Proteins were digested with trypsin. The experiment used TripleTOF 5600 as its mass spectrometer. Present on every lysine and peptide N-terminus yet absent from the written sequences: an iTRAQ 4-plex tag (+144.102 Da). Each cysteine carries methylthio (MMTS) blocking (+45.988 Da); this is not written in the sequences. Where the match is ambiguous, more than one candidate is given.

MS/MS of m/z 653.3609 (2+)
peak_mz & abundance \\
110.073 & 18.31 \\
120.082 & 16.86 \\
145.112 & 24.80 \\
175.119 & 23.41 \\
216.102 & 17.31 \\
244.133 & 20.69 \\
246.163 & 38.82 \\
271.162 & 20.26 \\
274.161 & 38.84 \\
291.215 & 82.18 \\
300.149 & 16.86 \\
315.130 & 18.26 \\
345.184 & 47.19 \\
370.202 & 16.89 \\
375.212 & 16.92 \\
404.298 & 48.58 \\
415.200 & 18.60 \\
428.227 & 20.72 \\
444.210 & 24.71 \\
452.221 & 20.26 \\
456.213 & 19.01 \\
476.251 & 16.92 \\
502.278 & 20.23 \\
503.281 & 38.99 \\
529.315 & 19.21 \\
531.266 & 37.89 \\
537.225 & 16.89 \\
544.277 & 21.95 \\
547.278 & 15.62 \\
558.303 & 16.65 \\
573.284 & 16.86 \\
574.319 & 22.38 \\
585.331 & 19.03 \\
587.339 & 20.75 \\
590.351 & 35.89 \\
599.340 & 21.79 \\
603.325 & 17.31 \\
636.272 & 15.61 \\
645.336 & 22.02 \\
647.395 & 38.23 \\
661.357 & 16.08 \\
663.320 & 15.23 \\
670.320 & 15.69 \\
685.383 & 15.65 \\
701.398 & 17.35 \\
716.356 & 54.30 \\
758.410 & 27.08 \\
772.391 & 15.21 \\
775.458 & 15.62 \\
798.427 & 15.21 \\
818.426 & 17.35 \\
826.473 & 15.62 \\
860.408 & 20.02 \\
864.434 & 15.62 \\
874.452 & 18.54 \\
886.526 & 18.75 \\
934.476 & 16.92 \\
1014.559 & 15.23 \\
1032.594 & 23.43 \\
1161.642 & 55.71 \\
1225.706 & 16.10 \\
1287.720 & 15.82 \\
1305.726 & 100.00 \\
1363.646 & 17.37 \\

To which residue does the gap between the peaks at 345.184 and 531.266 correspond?
With a residue mass of 186.079, tryptophan (W) matches the gap of 186.082.

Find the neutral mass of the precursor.
That works out to 1304.707 Da: (m/z − 1.00728) × 2.

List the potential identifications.
EAWQGWLK
Confidence in the match: 99%
Other candidates: none

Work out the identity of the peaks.
y1 +K = 291.215, y2 +L = 404.298, y4 +GW = 647.395, y5 +Q = 775.458, y7 +AW = 1032.594, b2 +EA = 345.184, b3 +W = 531.266, b5 +QG = 716.356, a3 = 503.281, parent = 1305.726

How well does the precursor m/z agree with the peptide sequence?
Calculated m/z: 653.3633; error: -3.7 ppm.